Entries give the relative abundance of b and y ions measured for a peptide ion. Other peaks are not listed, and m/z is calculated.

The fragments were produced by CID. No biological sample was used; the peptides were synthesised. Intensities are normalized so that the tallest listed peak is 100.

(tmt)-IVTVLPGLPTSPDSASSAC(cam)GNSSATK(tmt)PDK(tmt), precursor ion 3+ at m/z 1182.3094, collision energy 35
343.254:3 [b1+]
376.276:9 [y1+]
442.323:8 [b2+]
543.370:14 [b3+]
588.355:14 [y3+]
642.439:27 [b4+]
646.385:1 [y8++]
731.917:2 [y10++]
755.523:54 [b5+]
811.932:4 [y11++]
847.451:3 [y12++]
852.576:1 [b6+]
890.967:2 [y13++]
909.597:7 [b7+]
934.483:5 [y14++]
945.613:4 [y4+]
970.001:2 [y15++]
1013.517:27 [y16++]
1022.681:21 [b8+]
1046.661:4 [y5+]
1117.698:3 [y6+]
1119.734:14 [b9+]
1163.073:1 [y19++]
1204.730:3 [y7+]
1220.782:1 [b10+]
1262.124:53 [y21++]
1291.762:3 [y8+]
1307.814:2 [b11+]
1318.666:5 [y22++]
1347.176:4 [y23++]
1395.703:100 [y24++]
1405.805:2 [y9+]
1452.245:20 [y25++]
1462.827:3 [y10+]
1479.286:9 [b26++]
1501.779:3 [y26++]
1519.893:4 [b13+]
1552.303:6 [y27++]
1585.326:12 [b28++]
1601.837:5 [y28++]
1622.857:3 [y11+]
1693.894:3 [y12+]
1780.926:2 [y13+]
1867.958:3 [y14+]

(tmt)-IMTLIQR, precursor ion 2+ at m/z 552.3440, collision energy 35
175.119:20 [y1+]
303.178:4 [y2+]
315.700:23 [y5++]
343.254:37 [b1+]
381.221:1 [y6++]
416.262:6 [y3+]
474.295:19 [b2+]
529.346:15 [y4+]
575.342:31 [b3+]
630.393:23 [y5+]
688.427:100 [b4+]
761.434:95 [y6+]
801.511:90 [b5+]
929.569:47 [b6+]

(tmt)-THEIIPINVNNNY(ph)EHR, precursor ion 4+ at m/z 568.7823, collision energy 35
221.114:2 [y3++]
234.642:2 [b2++]
299.163:18 [b3++]
312.178:1 [y2+]
342.629:6 [y4++]
355.705:35 [b4++]
375.821:2 [y8+++]
399.650:2 [y5++]
412.247:21 [b5++]
413.835:2 [y9+++]
441.220:2 [y3+]
456.672:4 [y6++]
460.774:3 [b6++]
468.277:10 [b2+]
483.881:29 [y11+++]
513.693:3 [y7++]
517.316:3 [b7++]
521.575:5 [y12+++]
559.270:7 [y13+++]
563.227:1 [y8++]
574.337:4 [b8++]
597.319:10 [b3+]
620.249:6 [y9++]
623.871:2 [b9++]
676.791:5 [y10++]
680.893:2 [b10++]
684.250:5 [y4+]
700.003:1 [b15+++]
710.403:11 [b4+]
725.317:100 [y11++]
737.914:2 [b11++]
781.859:16 [y12++]
798.293:2 [y5+]
823.488:14 [b5+]
838.401:3 [y13++]
912.336:2 [y6+]
1026.379:2 [y7+]

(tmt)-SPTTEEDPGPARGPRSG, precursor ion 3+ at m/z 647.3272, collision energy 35
473.247:3 [y5+]
476.260:100 [y10++]
533.773:3 [y11++]
598.294:3 [y12++]
616.350:1 [b4+]
745.393:3 [b5+]
812.390:3 [y16++]
874.436:3 [b6+]
989.462:57 [b7+]

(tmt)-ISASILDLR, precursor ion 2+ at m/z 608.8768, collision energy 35
175.119:3 [y1+]
288.203:68 [y2+]
315.203:5 [y5++]
343.254:10 [b1+]
403.230:2 [y3+]
430.286:5 [b2+]
501.323:4 [b3+]
516.314:2 [y4+]
588.355:8 [b4+]
629.398:1 [y5+]
701.440:12 [b5+]
716.430:4 [y6+]
787.467:4 [y7+]
814.524:10 [b6+]
874.499:22 [y8+]
929.551:100 [b7+]
1042.635:6 [b8+]

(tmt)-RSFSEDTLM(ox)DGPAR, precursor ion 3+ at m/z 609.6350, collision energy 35
400.230:89 [y4+]
418.727:7 [b5++]
476.240:70 [b6++]
515.257:7 [y5+]
526.764:11 [b7++]
583.306:19 [b8++]
656.824:4 [b9++]
662.293:7 [y6+]
677.801:7 [y12++]
714.337:100 [b10++]
742.848:7 [b11++]
826.893:7 [b13++]
836.446:11 [b5+]
876.424:11 [y8+]

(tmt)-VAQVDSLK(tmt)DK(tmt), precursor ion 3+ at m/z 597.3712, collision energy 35
329.239:9 [b1+]
376.276:35 [y1+]
400.276:6 [b2+]
424.784:6 [y3++]
481.326:4 [y4++]
491.303:6 [y2+]
524.842:100 [y5++]
528.334:6 [b3+]
582.355:7 [y6++]
627.403:3 [b4+]
631.890:7 [y7++]
650.405:10 [b8++]
695.919:9 [y8++]
707.919:57 [b9++]
731.438:39 [y9++]
742.430:53 [b5+]
829.462:1 [b6+]
848.561:3 [y3+]
1048.677:1 [y5+]

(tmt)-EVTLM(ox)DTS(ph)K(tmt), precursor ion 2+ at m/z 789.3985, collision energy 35
359.213:19 [b1+]
376.276:38 [y1+]
458.281:17 [b2+]
543.274:6 [y2+]
559.329:15 [b3+]
560.762:8 [y7++]
644.322:43 [y3+]
672.413:22 [b4+]
759.349:21 [y4+]
819.448:11 [b5+]
906.384:11 [y5+]
934.475:100 [b6+]
1019.468:5 [y6+]
1035.523:10 [b7+]
1120.516:12 [y7+]
1202.521:1 [b8+]
1219.584:6 [y8+]